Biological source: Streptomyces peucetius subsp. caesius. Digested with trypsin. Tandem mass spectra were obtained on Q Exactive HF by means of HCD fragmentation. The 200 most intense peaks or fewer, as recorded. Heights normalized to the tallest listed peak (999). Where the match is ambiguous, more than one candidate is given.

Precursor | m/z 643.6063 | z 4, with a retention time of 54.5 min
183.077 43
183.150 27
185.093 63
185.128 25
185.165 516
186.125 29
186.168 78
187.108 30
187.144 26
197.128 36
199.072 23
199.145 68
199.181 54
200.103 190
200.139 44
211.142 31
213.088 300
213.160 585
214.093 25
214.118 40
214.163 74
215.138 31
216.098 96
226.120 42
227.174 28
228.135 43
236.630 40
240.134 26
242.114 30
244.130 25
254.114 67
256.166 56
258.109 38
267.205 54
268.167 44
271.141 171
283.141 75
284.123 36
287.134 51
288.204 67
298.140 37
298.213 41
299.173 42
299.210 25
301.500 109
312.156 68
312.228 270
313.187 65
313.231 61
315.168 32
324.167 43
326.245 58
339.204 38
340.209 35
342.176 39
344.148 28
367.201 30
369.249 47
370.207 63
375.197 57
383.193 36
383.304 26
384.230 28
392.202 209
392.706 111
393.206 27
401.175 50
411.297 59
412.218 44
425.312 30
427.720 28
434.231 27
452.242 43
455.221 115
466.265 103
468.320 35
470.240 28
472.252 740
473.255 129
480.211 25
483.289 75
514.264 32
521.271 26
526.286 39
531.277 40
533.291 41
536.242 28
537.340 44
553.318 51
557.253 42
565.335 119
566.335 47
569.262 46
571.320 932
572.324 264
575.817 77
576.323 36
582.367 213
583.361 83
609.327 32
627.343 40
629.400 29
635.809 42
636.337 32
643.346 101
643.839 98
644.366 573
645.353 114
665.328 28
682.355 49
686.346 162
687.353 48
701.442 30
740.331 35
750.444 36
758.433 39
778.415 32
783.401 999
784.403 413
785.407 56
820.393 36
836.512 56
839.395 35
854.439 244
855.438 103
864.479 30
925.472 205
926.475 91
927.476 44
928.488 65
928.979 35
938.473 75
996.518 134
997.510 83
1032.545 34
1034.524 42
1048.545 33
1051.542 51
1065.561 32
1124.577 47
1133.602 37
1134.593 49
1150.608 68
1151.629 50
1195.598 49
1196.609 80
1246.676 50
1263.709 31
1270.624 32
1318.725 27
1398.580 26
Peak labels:
- internal PD-28, 185.09
- internal AL, 185.13
- a2, 185.17
- a2 isotope, 186.17
- internal VP, 197.13
- internal VV, 199.15
- internal LI-28, 199.18
- internal AQ, 200.10
- internal PD, 213.09
- b2, 213.16
- internal PD isotope, 214.09
- internal AAA, 214.12
- b2 isotope, 214.16
- internal NT, 216.10
- internal LI, 227.17
- y4^2+, 236.63
- internal AAP, 240.13
- internal VVG, 256.17
- internal VPA, 268.17
- internal VGN, 271.14
- internal NPA, 283.14
- internal APD, 284.12
- y2-17, 287.13
- internal PAE, 298.14
- internal ALI, 298.21
- internal NAL, 299.17
- internal PDV, 312.16
- b3, 312.23
- internal IAQ, 313.19
- b3 isotope, 313.23
- internal AQAA, 342.18
- internal LVVG, 369.25
- internal VVGN, 370.21
- y3, 375.20
- y7-18^2+, 383.19
- a4, 383.30
- y7^2+, 392.20
- y7^2+ isotope, 392.71
- y7^2+ 2nd isotope, 393.21
- internal ANTN, 401.18
- b4, 411.30
- y8^2+, 427.72
- y4-17, 455.22
- b5, 468.32
- y4, 472.25
- y4 isotope, 473.26
- y5-18, 553.32
- b6-17, 565.34
- b6-17 isotope, 566.34
- y5, 571.32
- y5 isotope, 572.32
- b6, 582.37
- y6, 686.35
- y6 isotope, 687.35
- b8, 750.44
- y7, 783.40
- y7 isotope, 784.40
- y7 2nd isotope, 785.41
- y8, 854.44
- y8 isotope, 855.44
- y9, 925.47
- y9 isotope, 926.48
- y9 2nd isotope, 927.48
- y19-17^2+, 938.47
- y10, 996.52
- y11, 1124.58
- b12-17, 1133.60
- b12, 1150.61
- y12, 1195.60
- b13-17, 1246.68
- b13, 1263.71
Peptide matches:
* VLVVGNPANTNALIAQAAAPDVPAER | very high, 99%
Mods: none | Elemental formula: C112H187N33O36 | Calculated mass: 2570.3816 Da | Precursor mass error: +5.6 ppm | Intensity explained: 70% | Bonds covered: 18 of 25 | Source protein: Malate dehydrogenase (mdh, A0ABY6IAB7) | Position in protein: 127-152 | Precursor neutral mass: 2570.396 Da | Order not shown by the fragments: V1-L2, P7-A8, N9-A12, A24-R26